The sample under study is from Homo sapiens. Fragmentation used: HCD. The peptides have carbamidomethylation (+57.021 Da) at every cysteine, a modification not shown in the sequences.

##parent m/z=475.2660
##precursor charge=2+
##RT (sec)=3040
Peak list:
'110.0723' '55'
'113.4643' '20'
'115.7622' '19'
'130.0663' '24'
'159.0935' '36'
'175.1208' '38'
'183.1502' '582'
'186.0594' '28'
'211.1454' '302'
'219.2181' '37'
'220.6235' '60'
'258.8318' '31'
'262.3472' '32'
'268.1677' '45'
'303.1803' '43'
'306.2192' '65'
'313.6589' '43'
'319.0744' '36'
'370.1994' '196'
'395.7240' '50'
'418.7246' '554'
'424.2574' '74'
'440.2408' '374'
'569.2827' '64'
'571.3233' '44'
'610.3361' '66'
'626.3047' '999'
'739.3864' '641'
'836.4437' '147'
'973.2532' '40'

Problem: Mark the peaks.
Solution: 110.07 [imm H], 175.12 [y1], 183.15 [a2], 211.15 [b2], 220.62 [y4^2], 268.17 [internal PLG], 303.18 [y3], 306.22 [b3-H2O], 313.66 [y6^2], 370.20 [y7^2], 418.72 [y8^2], 440.24 [y4], 569.28 [y5], 626.30 [y6], 739.39 [y7], 836.44 [y8]

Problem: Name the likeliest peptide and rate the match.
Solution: LPLGEHAGR
Assignment confidence: 0.99